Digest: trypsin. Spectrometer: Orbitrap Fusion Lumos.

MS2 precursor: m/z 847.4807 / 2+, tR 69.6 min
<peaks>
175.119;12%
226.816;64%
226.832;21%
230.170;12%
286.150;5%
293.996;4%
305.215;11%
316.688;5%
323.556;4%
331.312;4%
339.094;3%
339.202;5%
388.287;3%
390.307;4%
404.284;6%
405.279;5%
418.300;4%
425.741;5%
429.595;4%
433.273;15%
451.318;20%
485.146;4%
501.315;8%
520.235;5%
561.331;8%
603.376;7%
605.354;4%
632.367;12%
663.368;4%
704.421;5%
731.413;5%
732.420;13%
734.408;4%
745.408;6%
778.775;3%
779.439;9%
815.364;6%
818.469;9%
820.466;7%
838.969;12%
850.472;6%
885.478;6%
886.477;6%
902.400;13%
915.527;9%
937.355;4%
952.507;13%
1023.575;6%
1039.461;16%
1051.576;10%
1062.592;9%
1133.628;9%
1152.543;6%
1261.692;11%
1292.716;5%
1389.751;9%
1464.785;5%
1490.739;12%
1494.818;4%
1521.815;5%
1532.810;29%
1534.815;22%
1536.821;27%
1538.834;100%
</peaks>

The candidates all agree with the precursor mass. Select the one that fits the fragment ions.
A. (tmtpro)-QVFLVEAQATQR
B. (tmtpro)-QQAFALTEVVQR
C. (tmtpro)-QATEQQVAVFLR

B, that is, (tmtpro)-QQAFALTEVVQR. Matches (b and y ions) = 3 for A, 13 for B and 5 for C.

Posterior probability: 99%
Annotated peaks: 175.119 = y1 +R; 501.315 = y4 +VVQ; 731.413 = y6 +TE; 915.527 = y8 +AL; 1062.592 = y9 +F; 1133.628 = y10 +A; 1261.692 = y11 +Q; 433.273 = b1 +(tmtpro)-Q; 561.331 = b2 +Q; 632.367 = b3 +A; 779.439 = b4 +F; 850.472 = b5 +A; 1292.716 = b9; 286.150 = y2-NH3; 405.279 = a1; 838.969 = precursor-NH3^2; 305.215 = whole tag
Another precursor seems to contribute: (tmtpro)-VAQEYGVPLQLHSGSGFYER, charge 3, m/z 847.77; its peaks: 603.376 = b3; 732.420 = b4; 815.364 = y7; 902.400 = y8; 952.507 = b6; 1039.461 = y9; 1051.576 = b7; 1152.543 = y10; 1490.739 = y13